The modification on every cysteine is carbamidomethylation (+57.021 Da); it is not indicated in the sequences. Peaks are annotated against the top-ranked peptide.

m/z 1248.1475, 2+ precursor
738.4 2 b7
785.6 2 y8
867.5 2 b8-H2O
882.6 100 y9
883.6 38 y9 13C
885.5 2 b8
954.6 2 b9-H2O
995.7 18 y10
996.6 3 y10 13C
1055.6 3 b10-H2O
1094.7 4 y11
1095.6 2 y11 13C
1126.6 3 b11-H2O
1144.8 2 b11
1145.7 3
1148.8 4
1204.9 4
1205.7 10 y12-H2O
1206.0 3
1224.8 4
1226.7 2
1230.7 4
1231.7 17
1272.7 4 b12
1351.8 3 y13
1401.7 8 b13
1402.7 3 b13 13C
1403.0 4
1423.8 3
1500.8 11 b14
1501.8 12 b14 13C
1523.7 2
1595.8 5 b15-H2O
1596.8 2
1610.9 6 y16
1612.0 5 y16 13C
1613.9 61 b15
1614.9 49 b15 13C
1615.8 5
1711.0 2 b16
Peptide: TVHSAELFSTAQEVIPGGVNSPVR
Probability: 0.90
Also possible: nothing close
Formula: C109H175N31O36
Mass error: -0.5 ppm
Explained intensity: 86%
Bond coverage: 8 of 23
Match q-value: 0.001
Source protein: Glutamate-1-semialdehyde 2,1-aminomutase (hemL, A0A1E7YK46)
Organism: Acidithiobacillus caldus
Measured neutral mass: 2494.280 Da
Stretches of unproven order: T1-L7, S9-A11, G17-R24

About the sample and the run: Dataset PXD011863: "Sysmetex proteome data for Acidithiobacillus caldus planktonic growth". The biological material was derived from Acidithiobacillus caldus. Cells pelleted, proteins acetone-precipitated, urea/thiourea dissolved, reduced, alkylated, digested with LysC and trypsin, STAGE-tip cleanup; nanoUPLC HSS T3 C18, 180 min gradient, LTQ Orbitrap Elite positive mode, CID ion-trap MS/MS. The sample: material: planktonic cells. Protein digestion was performed with trypsin. Recorded on LTQ Orbitrap Elite. Fragment tolerance: 0.5 m/z.